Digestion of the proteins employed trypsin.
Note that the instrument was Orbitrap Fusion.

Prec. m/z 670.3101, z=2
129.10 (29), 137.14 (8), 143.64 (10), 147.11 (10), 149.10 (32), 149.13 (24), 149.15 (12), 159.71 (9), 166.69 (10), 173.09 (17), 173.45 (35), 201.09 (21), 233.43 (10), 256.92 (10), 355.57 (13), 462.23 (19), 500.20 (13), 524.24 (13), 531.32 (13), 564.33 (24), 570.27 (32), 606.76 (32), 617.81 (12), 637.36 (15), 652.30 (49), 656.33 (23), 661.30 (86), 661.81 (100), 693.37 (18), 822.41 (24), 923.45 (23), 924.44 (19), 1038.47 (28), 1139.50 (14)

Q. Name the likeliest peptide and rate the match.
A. EATDTEEFRNK (99%)

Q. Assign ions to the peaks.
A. {"129.10": "y1-H2O", "147.11": "y1", "173.09": "a2", "201.09": "b2", "462.23": "y7^2+", "500.20": "b5-H2O", "564.33": "y4", "570.27": "y9^2+", "661.30": "precursor-H2O^2+", "661.81": "precursor-NH3^2+", "693.37": "y5", "822.41": "y6", "923.45": "y7", "1038.47": "y8"}

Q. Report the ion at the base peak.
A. m/z 661.81 is due to precursor-NH3^2+, that is, the whole peptide after loss of ammonia.